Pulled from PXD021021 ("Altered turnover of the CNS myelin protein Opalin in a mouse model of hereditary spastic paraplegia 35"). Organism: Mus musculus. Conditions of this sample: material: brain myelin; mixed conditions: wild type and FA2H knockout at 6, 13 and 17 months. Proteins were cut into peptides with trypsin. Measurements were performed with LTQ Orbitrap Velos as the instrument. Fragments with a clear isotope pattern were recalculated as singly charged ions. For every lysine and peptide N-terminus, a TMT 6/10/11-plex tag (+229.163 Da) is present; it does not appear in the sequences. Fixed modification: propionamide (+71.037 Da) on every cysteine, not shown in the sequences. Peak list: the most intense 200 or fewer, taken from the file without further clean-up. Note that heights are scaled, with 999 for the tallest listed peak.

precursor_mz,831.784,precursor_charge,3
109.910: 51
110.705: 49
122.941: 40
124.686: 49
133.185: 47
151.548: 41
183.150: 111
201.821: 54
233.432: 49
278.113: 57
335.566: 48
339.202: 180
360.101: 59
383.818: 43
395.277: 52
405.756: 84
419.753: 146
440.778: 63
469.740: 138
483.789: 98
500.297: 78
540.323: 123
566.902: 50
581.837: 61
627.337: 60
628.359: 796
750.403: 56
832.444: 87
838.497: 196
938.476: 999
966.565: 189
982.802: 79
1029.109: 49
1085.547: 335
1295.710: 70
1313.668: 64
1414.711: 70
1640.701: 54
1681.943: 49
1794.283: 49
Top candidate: AQAQPIQLTDLFPGMTYTLR
Confidence in the match: very likely, 90%
Not ruled out: none close
Mods: only the fixed ones
Molecular formula: C110[13C]4H182N27[15N]O32S
Bonds covered: 9 of 19
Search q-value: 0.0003
Protein: Neurofascin (Nfasc, Q810U3)
Position in protein: 1057-1076
Assigned peaks: 938.48 (y8), 469.74 (y8++), 1085.55 (y9 +F), 1313.67 (y11 +DL), 1414.71 (y12 +T), 500.30 (b3 +AQA), 628.36 (b4 +Q), 838.50 (b6 +PI), 966.57 (b7 +Q), 1295.71 (b10 +LTD), 339.20 (QPI internal)